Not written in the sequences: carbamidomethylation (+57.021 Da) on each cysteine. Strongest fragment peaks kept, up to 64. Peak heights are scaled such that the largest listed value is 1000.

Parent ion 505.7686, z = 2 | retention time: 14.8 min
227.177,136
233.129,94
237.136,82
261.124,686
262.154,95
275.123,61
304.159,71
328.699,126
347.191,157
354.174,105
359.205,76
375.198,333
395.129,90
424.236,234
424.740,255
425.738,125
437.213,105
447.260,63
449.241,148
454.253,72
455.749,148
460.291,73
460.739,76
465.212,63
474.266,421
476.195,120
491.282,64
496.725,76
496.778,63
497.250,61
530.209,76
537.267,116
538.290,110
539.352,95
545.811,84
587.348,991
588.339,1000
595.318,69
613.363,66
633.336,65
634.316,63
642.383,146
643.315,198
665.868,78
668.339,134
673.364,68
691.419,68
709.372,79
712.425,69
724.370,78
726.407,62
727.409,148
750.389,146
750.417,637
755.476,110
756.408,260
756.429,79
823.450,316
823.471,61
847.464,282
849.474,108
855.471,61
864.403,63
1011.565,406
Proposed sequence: YPYLVAER
How sure: secure
Modifications: none
Molecular formula: C48H71N11O13
Calculated mass: 1009.5233 Da
Mass error: -0.6 ppm
Share of listed intensity explained: 40%
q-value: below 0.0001
Labelled peaks: 233.129 is a2; 261.124 is b2; 304.159 is y2; 375.198 is y3; 424.236 is y7²⁺; 424.740 is y7²⁺ isotope; 447.260 is int(YLVA); 474.266 is y4; 497.250 is p-NH3²⁺; 537.267 is b4; 587.348 is y5; 750.417 is y6; 847.464 is y7

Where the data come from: In terms of species, the sample is from Akkermansia muciniphila ATCC BAA-835. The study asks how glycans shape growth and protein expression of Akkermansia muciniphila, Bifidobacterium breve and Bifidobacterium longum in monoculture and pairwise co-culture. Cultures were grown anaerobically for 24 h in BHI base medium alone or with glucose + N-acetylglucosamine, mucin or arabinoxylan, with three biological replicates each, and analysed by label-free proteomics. Sample details: strain: ATCC BAA-835; treatment: monoculture; medium: BHI base medium; material: cell pellet; time: 24 h. The protein sample was treated with trypsin for digestion. MS/MS acquired on timsTOF Pro.